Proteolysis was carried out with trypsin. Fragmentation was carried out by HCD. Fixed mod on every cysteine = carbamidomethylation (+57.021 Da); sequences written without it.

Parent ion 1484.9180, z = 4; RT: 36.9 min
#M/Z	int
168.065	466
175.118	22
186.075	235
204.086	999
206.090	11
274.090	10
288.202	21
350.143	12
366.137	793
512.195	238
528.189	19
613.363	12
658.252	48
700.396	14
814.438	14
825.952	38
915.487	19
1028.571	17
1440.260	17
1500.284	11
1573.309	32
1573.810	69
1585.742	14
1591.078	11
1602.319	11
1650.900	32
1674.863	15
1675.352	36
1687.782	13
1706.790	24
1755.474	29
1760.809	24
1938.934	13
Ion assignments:
- 175.118: y1
- 288.202: y2
- 613.363: y5
- 700.396: y6
- 814.438: y7
- 915.487: y8
- 1028.571: y9
- 1650.900: y15
- 825.952: y15²⁺
- 168.065: oxonium HexNAc-2H2O
- 186.075: oxonium HexNAc-H2O
- 204.086: oxonium HexNAc
- 274.090: oxonium NeuAc-H2O
- 366.137: oxonium HexHexNAc
- 512.195: oxonium HexHexNAcFuc
- 528.189: oxonium Hex2HexNAc
- 1500.284: Y1²⁺
- 1573.309: Y1+Fuc²⁺
- 1674.863: Y2+Fuc²⁺
- 1573.810: Y1+Fuc²⁺ M+1
- 1675.352: Y2+Fuc²⁺ M+1
Candidate sequences:
1. RSNYTPITNVPPEVTVLTNSPVELR, glycosylated (about 3139 Da of glycan, composition uncertain), taking the precursor as the M+1 isotope peak | probable, 90%
Measured neutral mass: 5935.643 Da